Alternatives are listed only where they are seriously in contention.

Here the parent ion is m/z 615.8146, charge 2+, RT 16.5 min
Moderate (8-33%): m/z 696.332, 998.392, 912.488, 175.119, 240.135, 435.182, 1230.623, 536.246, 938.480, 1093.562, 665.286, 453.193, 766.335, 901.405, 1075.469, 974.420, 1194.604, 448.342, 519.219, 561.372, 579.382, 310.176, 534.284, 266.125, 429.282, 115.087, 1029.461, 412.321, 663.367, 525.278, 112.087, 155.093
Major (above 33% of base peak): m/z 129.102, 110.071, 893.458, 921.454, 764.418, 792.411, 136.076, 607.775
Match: HQRIQEEKY
Conf.: confident, 99%
Calculated mass: 1229.6153 Da
Intensity explained: 45%
Cleavages seen: 6 of 8
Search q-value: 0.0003
From protein: BCLAF1 and THRAP3 family member 3 (BCLAF3, A2AJT9)
Position in protein: 176-184
Residues whose order the peaks leave open: R3-Q5
Annotated peaks: 110.071 [immonium H] | 893.458 [a7] | 921.454 [b7] | 764.418 [a6] | 792.411 [b6] | 136.076 [immonium Y] | 1230.623 [precursor] | 1093.562 [y8] | 310.176 [y2] | 266.125 [b2] | 663.367 [b5] | 525.278 [b8++] | 112.087 [immonium R-NH3]
Apparently also in the isolation window: RTYDETYQR (2+), giving 175.119 [y1] | 536.246 [b4] | 665.286 [b5] | 696.332 [y5] | 766.335 [b6] | 974.420 [y7] | 1075.469 [y8]

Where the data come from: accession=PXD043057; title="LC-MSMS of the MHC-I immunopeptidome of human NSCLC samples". The analysed material came from Homo sapiens. The experiment did not involve protease digestion of the sample. The experiment used orbitrap as its mass spectrometer.